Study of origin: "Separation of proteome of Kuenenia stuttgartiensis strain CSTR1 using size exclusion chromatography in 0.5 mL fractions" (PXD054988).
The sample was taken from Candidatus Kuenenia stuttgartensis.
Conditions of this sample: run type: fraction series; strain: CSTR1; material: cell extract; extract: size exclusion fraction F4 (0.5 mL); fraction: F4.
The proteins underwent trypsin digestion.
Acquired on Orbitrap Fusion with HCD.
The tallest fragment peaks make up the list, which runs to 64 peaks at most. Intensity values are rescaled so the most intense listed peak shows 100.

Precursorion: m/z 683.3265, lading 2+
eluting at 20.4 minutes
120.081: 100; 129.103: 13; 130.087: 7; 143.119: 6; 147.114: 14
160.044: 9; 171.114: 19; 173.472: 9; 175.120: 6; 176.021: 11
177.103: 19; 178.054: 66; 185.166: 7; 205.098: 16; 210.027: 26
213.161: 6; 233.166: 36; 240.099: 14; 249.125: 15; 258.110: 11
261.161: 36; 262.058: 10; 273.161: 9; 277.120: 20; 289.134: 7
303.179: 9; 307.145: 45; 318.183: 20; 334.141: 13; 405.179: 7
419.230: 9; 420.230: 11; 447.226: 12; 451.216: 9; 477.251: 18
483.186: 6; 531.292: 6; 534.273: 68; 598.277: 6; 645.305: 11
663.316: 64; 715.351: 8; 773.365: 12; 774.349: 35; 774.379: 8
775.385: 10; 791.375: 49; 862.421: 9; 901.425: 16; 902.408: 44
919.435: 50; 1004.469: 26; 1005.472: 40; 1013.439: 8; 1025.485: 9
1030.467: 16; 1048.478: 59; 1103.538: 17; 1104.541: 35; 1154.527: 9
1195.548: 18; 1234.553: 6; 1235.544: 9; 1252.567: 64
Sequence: IGFEQQEGGLC[+57.0215]K
Match probability: 99%
Close rivals: none
Monoisotopic mass: 1364.6395 Da
Precursor mass error: -0.7 ppm
Bond coverage: 11 of 11
Neutral mass: 1364.638 Da
Order not fixed by the main ion series: none
Peak identities:
120.081  imm F
129.103  y1-H2O
130.087  y1-NH3
143.119  a2
147.114  y1
171.114  b2
177.103  internal GF-CO
205.098  internal GF
240.099  internal EQ-H2O
249.125  internal FE-CO
258.110  internal EQ
277.120  internal FE
289.134  y2-H2O
307.145  y2
318.183  b3
334.141  internal GFE
405.179  internal FEQ
419.230  a4
420.230  y3
447.226  b4
451.216  y8-H2O 2+
477.251  y4
534.273  y5
598.277  y10 2+
645.305  y6-H2O
663.316  y6
773.365  y7-H2O
774.349  y7-NH3
791.375  y7
901.425  y8-H2O
902.408  y8-NH3
919.435  y8
1030.467  y9-H2O
1048.478  y9
1195.548  y10
1234.553  y11-H2O
1235.544  y11-NH3
1252.567  y11